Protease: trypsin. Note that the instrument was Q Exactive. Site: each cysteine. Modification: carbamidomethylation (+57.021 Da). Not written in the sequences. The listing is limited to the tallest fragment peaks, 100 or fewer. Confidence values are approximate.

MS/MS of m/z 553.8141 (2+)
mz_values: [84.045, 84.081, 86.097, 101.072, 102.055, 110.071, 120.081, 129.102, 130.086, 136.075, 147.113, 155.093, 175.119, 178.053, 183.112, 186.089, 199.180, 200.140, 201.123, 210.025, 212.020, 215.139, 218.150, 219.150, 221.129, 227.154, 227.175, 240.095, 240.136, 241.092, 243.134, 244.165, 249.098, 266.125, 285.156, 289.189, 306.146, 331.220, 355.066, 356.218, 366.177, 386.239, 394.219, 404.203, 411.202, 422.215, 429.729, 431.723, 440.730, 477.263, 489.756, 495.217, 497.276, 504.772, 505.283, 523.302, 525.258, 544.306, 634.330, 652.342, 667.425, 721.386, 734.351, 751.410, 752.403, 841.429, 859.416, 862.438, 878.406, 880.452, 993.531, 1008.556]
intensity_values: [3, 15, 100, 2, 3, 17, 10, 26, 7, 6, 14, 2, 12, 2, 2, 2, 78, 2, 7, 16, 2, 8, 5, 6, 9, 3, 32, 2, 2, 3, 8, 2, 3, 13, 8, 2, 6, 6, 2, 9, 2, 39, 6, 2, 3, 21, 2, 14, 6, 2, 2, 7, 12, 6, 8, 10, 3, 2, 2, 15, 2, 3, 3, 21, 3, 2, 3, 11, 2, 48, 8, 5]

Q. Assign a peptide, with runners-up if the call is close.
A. LLEVEHPAAK
Posterior probability: 99%

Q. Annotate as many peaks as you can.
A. {"84.045": "Imm-E-H2O", "84.081": "Imm-K-NH3", "86.097": "Imm-L/I", "102.055": "Imm-E", "110.071": "Imm-H", "129.102": "y1-H2O", "130.086": "y1-NH3", "147.113": "y1", "199.180": "a2", "200.140": "y2-H2O", "201.123": "y2-NH3", "215.139": "LE-CO internal", "218.150": "y2", "227.175": "b2", "240.136": "PAA internal", "243.134": "LE internal", "289.189": "y3", "356.218": "b3", "366.177": "VEH internal", "386.239": "y4", "431.723": "y8-H2O++", "440.730": "y8++", "495.217": "EVEH internal", "497.276": "y9++", "523.302": "y5", "634.330": "y6-H2O", "652.342": "y6", "721.386": "b6", "751.410": "y7", "862.438": "y8-H2O", "880.452": "y8", "993.531": "y9"}

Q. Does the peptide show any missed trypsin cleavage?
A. It has none.

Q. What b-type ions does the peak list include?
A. b2, b3 and b6.

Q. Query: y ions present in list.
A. y1, y2, y3, y4, y5, y6, y7, y8 and y9.